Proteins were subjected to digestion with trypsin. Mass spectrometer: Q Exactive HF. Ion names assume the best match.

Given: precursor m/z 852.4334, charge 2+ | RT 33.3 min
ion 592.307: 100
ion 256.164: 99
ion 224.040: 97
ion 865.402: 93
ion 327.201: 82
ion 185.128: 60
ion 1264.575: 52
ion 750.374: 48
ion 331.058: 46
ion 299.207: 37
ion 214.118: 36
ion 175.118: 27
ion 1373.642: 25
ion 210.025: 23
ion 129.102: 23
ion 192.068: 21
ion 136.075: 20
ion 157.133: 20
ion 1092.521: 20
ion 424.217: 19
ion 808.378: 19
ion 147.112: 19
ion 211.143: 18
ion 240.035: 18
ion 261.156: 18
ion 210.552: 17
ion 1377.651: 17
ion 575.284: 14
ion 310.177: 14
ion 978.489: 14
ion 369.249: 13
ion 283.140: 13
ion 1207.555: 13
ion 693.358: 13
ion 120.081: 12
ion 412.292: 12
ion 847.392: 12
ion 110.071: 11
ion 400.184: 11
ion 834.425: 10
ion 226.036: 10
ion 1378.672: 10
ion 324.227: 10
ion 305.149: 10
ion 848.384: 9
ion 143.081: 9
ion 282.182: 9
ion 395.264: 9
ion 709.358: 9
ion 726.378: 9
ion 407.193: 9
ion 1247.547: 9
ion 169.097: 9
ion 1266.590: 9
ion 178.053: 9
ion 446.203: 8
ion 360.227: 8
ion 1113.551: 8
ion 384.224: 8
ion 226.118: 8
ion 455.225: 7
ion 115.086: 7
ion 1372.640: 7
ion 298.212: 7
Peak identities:
int. AA-CO: 115.086
y1-H2O: 129.102
immonium Y: 136.075
int. AA: 143.081
y1: 147.112
a2: 157.133
int. PA: 169.097
b2: 185.128
int. AAA: 214.118
b3: 256.164
int. PAN: 283.140
a4: 299.207
y2: 310.177
b4: 327.201
int. LGDN: 400.184
y3-NH3: 407.193
y3: 424.217
int. PANY: 446.203
y5-NH3: 575.284
y5: 592.307
y6: 693.358
b8: 726.378
y7: 750.374
y8-H2O: 847.392
y8-NH3: 848.384
y8: 865.402
y9: 978.489
y10: 1092.521
y11: 1207.555
y12-NH3: 1247.547
y12: 1264.575
y13: 1377.651
Peptide call: IAAALGDNIN(deam)GTPANYK [confident, 99%]
Mods: deamidation on N10
Monoisotopic mass: 1702.8526 Da
Explained intensity: 64%
Bond coverage: 14 of 16
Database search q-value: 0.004
Neutral mass: 1702.852 Da
Residues whose order the peaks leave open: I1-A2, P13-A14